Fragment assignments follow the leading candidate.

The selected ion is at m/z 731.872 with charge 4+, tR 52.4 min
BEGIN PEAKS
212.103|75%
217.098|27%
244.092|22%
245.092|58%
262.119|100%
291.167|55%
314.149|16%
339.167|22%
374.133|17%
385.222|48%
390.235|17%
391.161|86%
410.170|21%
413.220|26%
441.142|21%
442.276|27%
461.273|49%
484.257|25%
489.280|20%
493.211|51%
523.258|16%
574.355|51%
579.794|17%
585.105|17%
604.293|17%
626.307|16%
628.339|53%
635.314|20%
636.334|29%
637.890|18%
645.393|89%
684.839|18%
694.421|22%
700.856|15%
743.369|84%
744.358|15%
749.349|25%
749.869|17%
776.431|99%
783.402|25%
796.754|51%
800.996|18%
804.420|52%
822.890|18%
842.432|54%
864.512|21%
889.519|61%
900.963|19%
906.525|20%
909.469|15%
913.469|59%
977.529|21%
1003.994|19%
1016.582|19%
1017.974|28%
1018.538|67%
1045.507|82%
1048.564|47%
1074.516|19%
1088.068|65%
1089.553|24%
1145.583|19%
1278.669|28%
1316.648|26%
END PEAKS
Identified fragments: 291.17: y3 | 390.24: y4 | 461.27: y5 | 574.36: y6 | 645.39: y7 | 776.43: y8 | 889.52: y9 | 1088.07: y21²⁺ | 262.12: b2 | 391.16: b3 | 1017.97: b18²⁺ | 1074.52: b19²⁺ | 245.09: b2-NH3 | 374.13: b3-NH3
Best candidate: FNEFPNPAAHALHVTC[+57.0215]VELMALAVSGK selected as M+1 - high, 90%
Mods: carbamidomethylation on C16 | Backbone bonds with an ion: 10 of 26 | Measured neutral mass: 2923.459 Da (M+1 peak) | Residues whose order the peaks leave open: F1-N2, F4-N6, P7-E18, S25-K27

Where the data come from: The sample is from Homo sapiens. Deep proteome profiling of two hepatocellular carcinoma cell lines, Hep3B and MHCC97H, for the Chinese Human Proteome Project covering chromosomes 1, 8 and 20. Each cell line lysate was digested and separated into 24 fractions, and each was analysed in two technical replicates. Sample details: run type: fraction series; strain: Hep3B; material: cells; health: hepatocellular carcinoma; method: Q Exactive, data-dependent LC-MS/MS; fraction: fraction 19. Tandem mass spectra were obtained by HCD.